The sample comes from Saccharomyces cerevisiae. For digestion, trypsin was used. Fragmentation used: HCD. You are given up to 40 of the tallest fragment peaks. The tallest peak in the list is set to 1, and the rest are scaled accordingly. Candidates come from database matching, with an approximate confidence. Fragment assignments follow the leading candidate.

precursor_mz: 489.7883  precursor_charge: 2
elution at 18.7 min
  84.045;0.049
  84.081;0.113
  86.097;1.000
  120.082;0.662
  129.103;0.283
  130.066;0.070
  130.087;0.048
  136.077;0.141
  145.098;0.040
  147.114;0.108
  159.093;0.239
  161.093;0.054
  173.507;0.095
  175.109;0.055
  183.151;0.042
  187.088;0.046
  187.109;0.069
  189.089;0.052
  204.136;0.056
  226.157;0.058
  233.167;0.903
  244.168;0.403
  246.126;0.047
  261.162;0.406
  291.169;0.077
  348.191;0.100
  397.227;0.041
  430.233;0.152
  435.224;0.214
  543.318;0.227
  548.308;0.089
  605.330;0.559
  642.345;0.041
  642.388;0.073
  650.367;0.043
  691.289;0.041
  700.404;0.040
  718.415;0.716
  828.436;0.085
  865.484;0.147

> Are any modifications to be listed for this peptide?
No reportable modification.

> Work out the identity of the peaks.
imm. K-NH3: 84.081
imm. L/I: 86.097
imm. F: 120.082
y(1)-H2O: 129.103
y(1)-NH3: 130.087
y(1): 147.114
y(2)-NH3: 187.109
y(2): 204.136
a(2): 233.167
b(2): 261.162
y(3): 291.169
y(4): 348.191
y(5): 435.224
y(6): 548.308
y(7): 605.330
y(8)-H2O: 700.404
y(8): 718.415
y(9): 865.484

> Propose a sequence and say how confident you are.
LFLGLSGSGK
Conf.: 99%

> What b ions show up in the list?
b2.

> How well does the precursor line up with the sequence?
The mass error is +7.6 ppm, as the calculated m/z is 489.7846.

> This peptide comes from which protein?
Heat shock protein 104 (HSP104, P31539), residues 611 to 620.